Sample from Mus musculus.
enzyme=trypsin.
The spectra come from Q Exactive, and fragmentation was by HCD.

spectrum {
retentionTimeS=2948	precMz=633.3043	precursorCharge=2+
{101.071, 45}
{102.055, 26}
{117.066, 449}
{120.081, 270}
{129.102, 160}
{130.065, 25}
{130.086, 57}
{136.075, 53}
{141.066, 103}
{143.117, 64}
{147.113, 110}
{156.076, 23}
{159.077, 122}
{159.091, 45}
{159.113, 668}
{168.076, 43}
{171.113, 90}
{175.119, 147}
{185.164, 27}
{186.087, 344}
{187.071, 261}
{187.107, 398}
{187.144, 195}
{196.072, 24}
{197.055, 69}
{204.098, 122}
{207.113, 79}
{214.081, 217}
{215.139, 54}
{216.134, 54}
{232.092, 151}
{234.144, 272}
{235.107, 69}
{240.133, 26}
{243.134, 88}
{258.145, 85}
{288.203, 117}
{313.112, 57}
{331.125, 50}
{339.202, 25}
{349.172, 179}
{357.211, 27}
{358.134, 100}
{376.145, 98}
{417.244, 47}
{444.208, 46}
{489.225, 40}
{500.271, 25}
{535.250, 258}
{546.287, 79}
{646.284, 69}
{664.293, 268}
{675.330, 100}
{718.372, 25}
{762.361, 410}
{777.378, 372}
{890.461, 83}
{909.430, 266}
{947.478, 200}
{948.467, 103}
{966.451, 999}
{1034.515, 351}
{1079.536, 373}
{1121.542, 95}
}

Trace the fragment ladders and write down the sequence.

The 2+ precursor at m/z 633.3043 corresponds to a neutral mass of 1264.594 Da.

Series: y; read from: C-terminus; start: water plus a proton (19.018):
y1 147.113: +128.095 = K
y2 234.144: +87.031 = S
y3 349.172: +115.028 = D
y4 535.250: +186.078 = W
y5 664.293: +129.043 = E
y6 777.378: +113.085 = L/I
y7 890.461: +113.083 = L/I
y8 947.478: +57.017 = G
y9 1034.515: +87.037 = S
y10 1121.542: +87.027 = S
Step from the final y ion to the whole peptide (MH+): 144.06 = S with the terminal +57.02

b series, read from the N-terminus, starting from a proton (1.007):
b2 232.092: +231.085 = possibly A + C(+57.02)
b4 376.145: +144.053 = possibly G + S
b5 489.225: +113.080 = L/I

The matched sequence, (cam)-SSSGLLEWDSK, has a theoretical mass of 1264.594 Da. The steps do not tell L from I, so the letters chosen there are not shown by the ladders.

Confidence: probable
Fragment matches: y(1)+ 147.113 | y(2)+ 234.144 | y(3)+ 349.172 | y(4)+ 535.250 | y(5)+ 664.293 | y(6)+ 777.378 | y(7)+ 890.461 | y(8)+ 947.478 | y(9)+ 1034.515 | y(10)+ 1121.542 | b(2)+ 232.092 | b(4)+ 376.145 | b(5)+ 489.225 | y(1)-H2O+ 129.102 | y(1)-NH3+ 130.086 | y(2)-H2O+ 216.134 | y(5)-H2O+ 646.284 | b(2)-H2O+ 214.081 | b(4)-H2O+ 358.134 | a(1)+ 117.066 | a(2)+ 204.098 | int(SGL-H2O) 240.133 | int(SGL) 258.145 | immonium E 102.055 | immonium W 159.091